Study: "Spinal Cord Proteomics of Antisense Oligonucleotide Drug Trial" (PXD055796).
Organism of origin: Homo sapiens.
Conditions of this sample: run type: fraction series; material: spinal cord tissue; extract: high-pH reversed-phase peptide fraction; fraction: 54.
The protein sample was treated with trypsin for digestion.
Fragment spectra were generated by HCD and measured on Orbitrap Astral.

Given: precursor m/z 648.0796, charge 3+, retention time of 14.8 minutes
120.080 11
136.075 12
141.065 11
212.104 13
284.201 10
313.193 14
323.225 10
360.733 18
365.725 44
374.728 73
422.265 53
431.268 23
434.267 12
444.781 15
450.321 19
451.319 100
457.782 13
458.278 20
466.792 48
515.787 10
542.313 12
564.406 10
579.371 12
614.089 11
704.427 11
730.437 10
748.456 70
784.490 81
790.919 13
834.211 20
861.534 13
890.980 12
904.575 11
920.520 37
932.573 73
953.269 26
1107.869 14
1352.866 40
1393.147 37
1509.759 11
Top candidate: (+304.21)-TLQTIALLGYLK(+304.21)
Reliability: firm
Other contenders: -
Modified residues: a TMTpro tag on the N-terminus and a TMTpro tag on K12
Theoretical neutral mass: 1941.2160 Da
Mass error: +0.5 ppm
Matched intensity: 36%
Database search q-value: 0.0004
Organism: Homo sapiens
Precursor neutral mass: 1941.217 Da
Stretches of unproven order: T1-T4, G9-Y10
What each peak is: imm. Y 136.08, y1 451.32, y2 564.41, b4-H2O 730.44, b4 748.46, y4 784.49, b5 861.53, a6 904.58, b6 932.57